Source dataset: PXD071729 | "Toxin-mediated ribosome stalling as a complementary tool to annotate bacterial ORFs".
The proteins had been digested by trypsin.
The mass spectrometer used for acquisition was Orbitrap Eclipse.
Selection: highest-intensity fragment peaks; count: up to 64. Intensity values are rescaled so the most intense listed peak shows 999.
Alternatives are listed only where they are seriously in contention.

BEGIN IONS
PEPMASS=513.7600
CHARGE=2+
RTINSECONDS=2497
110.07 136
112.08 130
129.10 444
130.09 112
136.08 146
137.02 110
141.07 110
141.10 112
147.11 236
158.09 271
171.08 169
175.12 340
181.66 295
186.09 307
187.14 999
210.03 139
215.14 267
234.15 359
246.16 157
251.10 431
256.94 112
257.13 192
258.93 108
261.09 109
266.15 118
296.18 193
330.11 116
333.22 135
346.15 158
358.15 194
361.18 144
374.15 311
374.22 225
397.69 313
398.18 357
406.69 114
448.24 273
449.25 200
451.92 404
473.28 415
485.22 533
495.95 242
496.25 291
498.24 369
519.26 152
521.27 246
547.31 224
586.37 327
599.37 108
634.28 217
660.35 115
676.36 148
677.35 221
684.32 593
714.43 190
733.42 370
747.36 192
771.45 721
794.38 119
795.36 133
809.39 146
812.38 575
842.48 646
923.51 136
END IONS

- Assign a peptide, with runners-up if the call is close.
  TLQWHDRA
Confidence in the match: high, 99%
Also possible: none

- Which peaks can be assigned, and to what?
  {"110.07": "Imm-H", "187.14": "a2", "215.14": "b2", "246.16": "y2", "361.18": "y3", "397.69": "y6-18^2", "398.18": "y6-17^2", "406.69": "y6^2", "498.24": "y4", "684.32": "y5", "794.38": "y6-18", "795.36": "y6-17", "812.38": "y6"}
Probably mixed in: ESMEVDVSK, charge 2, m/z 512.24; its peaks: y1 147.11, y2 234.15, y3 333.22, y4 448.24, y5 547.31, y6 676.36